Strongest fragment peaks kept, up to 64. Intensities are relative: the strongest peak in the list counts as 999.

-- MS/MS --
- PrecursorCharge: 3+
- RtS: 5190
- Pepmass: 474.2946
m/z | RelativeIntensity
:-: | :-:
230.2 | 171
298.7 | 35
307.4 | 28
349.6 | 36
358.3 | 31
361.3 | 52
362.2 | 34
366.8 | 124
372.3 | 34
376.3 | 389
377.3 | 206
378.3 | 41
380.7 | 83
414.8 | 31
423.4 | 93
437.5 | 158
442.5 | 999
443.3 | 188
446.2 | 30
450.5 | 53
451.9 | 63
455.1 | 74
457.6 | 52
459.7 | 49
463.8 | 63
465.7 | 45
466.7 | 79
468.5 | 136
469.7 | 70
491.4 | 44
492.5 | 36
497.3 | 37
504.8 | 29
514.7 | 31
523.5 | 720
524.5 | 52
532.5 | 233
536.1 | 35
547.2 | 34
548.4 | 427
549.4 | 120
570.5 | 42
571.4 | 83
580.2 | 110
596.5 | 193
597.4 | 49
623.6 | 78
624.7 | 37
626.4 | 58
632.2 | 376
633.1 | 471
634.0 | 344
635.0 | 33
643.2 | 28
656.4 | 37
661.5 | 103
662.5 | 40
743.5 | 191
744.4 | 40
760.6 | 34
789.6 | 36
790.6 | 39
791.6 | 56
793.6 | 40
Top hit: [TMT6plex]-RVQFLGDK[TMT6plex] 0.98
Formula: C59[13C]8H111N15[15N]2O16
Error: +1.1 ppm
Share of listed intensity explained: 33%
Backbone bonds with an ion: 4 of 7
Protein: B-cell receptor CD22 (CD22, P20273)
Peak annotations: y1 at 376.3, b4++ at 380.7, b5++ at 437.5, y2 at 491.4, b7++ at 523.5, y3 at 548.4, y3 M+1 at 549.4, b3-NH3 at 596.5, b3-NH3 M+1 at 597.4, y4 at 661.5, y4 M+1 at 662.5, b4-NH3 at 743.5, b4-NH3 M+1 at 744.4, b4 at 760.6

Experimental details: The origin of the sample is Homo sapiens. The proteins were cleaved with trypsin. Mass spectrometer: Orbitrap Fusion. Fragmentation method: CID. The fragment scans are low resolution (about ±0.5 m/z).